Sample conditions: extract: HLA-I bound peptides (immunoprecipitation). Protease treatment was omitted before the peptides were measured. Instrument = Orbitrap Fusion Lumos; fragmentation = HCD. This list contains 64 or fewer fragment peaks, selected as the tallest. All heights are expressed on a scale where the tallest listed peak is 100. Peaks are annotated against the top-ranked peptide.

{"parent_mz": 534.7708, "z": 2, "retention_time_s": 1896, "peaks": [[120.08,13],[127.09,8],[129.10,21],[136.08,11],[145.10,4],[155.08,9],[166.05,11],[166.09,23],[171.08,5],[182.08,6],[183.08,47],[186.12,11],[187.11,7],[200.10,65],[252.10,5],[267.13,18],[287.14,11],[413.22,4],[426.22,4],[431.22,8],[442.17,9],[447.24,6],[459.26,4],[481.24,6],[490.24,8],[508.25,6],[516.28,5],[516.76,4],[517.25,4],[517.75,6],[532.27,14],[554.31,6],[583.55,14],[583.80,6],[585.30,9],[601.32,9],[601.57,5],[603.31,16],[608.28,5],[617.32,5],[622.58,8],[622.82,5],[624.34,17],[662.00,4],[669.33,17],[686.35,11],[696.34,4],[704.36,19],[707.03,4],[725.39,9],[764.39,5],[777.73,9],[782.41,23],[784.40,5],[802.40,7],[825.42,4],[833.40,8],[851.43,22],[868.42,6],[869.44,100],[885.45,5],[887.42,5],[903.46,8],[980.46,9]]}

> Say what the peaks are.
120.08 is immonium F, 166.09 is y1+, 183.08 is b2-NH3+, 186.12 is int GK, 200.10 is b2+, 267.13 is y2+, 287.14 is b3+, 426.22 is y9-H2O++, 490.24 is y10-H2O++, 624.34 is y6+, 725.39 is y7+, 764.39 is y8-H2O+, 782.41 is y8+, 784.40 is b9-H2O+, 802.40 is b9+, 851.43 is y9-H2O+, 869.44 is y9+, 885.45 is b10-H2O+, 903.46 is b10+, 980.46 is y10-NH3+

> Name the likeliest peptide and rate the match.
1) AQSGTGKTATF [0.99]